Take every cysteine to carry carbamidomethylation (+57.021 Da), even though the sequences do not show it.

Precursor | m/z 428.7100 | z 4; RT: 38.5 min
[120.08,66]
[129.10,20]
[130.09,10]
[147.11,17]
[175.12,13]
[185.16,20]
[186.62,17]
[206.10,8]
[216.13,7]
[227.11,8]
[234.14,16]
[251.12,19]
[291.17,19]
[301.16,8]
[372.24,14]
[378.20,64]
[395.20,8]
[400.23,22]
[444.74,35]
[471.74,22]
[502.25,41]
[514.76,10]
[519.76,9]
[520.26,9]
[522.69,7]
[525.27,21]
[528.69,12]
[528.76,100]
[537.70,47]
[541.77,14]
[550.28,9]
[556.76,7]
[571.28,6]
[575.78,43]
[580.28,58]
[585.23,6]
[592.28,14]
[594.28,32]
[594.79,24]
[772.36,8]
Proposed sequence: SRGVEAARDNMFSGSK (confidence 99%)
Monoisotopic mass: 1710.8108 Da
Annotation:
120.08: immonium F
129.10: y1-H2O+
130.09: y1-NH3+
147.11: y1+
216.13: y2-H2O+
227.11: b2-NH3+
234.14: y2+
291.17: y3+
301.16: b3+
372.24: a4+
378.20: y4+
400.23: b4+
471.74: b9++
519.76: b10-H2O++
520.26: b10-H2O++ isotope
525.27: y5+
528.76: b10++
556.76: y10++
592.28: y11++

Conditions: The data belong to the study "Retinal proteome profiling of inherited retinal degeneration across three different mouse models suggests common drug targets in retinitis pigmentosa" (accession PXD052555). Sample from Mus musculus. Digestion enzyme: trypsin. Fragmentation by HCD; spectra measured on Q Exactive.